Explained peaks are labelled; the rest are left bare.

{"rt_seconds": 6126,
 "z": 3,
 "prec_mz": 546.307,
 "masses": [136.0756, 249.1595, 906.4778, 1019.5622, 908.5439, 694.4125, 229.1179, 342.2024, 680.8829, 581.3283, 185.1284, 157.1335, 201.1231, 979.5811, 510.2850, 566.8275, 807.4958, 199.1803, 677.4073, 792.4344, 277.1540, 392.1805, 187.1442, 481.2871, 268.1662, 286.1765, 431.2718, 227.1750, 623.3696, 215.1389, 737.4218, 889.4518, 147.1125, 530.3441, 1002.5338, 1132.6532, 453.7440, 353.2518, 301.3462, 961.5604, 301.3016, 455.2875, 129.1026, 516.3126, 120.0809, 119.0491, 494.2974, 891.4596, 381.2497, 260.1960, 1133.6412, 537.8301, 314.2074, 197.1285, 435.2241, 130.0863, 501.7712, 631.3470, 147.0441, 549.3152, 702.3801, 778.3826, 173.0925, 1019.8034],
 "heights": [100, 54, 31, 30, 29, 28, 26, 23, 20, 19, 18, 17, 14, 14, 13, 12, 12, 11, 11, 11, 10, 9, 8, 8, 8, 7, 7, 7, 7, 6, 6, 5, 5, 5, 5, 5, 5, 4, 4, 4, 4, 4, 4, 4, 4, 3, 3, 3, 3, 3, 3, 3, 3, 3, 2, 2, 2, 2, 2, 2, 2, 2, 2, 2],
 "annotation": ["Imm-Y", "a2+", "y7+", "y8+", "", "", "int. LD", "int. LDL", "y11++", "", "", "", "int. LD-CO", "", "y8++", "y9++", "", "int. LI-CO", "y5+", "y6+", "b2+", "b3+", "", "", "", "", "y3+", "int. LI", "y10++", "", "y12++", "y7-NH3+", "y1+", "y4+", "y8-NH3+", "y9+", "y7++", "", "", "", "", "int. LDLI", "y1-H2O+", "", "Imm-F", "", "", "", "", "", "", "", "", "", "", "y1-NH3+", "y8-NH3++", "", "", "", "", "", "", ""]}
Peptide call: YLDLILNDFVRQK
Estimated probability: 99%
Mods: none
Monoisotopic mass: 1635.8984 Da
Share of listed intensity explained: 66%
Backbone bonds with an ion: 11 of 12
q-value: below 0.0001
Source protein: Lysine--tRNA ligase (Kars1, Q99MN1)
Protein positions: 229-241
Species: Mus musculus
Measured neutral mass: 1635.899 Da
Another precursor seems to contribute: IATLISSFLK/2 at m/z 546.84, with 185.13 b2+, 260.20 y2+, 286.18 b3+, 494.30 y4+, 581.33 y5+, 694.41 y6+, 807.50 y7+, 908.54 y8+, 979.58 y9+

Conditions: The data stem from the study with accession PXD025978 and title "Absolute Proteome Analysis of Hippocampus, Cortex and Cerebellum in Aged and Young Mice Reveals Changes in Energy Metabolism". Sample source (organism): Mus musculus. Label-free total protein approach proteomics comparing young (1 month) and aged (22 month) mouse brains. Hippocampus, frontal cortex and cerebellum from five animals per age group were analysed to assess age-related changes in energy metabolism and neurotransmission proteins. Digestion was done with trypsin. The mass spectrometer used was Q Exactive HF, with HCD as the fragmentation method.